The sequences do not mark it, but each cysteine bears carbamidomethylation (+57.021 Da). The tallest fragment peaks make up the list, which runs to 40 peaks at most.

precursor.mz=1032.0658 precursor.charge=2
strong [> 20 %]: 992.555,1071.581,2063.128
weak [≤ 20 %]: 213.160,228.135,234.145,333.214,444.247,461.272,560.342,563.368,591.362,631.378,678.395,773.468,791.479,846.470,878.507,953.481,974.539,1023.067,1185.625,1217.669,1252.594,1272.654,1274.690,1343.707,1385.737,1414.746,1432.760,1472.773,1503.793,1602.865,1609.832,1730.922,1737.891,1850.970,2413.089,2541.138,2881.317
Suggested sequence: VLLGAHSLSNPGAGSAAVQVSK (99%)
Modified residues: none; Monoisotopic mass: 2062.1171 Da; Mass error: -0.0 ppm; Bond coverage: 15 of 21; Protein match: Chymotrypsin-like elastase family member 2A (Cela2a, P05208); Protein positions: 85-106; Neutral mass: 2062.117 Da
Ion assignments:
  234.145 y2
  333.214 y3
  461.272 y4
  560.342 y5
  631.378 y6
  846.470 y9
  1071.581 y12
  1185.625 y13
  1272.654 y14
  1385.737 y15
  1472.773 y16
  1609.832 y17
  1737.891 y19
  1850.970 y20
  213.160 b2
  591.362 b6
  678.395 b7
  791.479 b8
  878.507 b9
  992.555 b10
  1217.669 b13
  1274.690 b14
  1432.760 b16
  1503.793 b17
  1602.865 b18
  1730.922 b19
  444.247 y4-17
  773.468 b8-18
  1343.707 b15-18
  1414.746 b16-18
  563.368 a6
  1023.067 p-18^2
  2063.128 p
  228.135 internal VQ

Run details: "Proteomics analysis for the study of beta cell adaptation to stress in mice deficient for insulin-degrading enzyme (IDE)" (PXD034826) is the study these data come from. Biological source: Mus musculus. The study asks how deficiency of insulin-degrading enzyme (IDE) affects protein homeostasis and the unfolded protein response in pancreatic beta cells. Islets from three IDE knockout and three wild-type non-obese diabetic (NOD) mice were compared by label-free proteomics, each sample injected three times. Conditions of this sample: strain: NOD; material: pancreatic islets. The digesting enzyme was trypsin. The peptides were measured on timsTOF. Where isotope peaks gave a fragment's charge, it was converted to its singly charged m/z.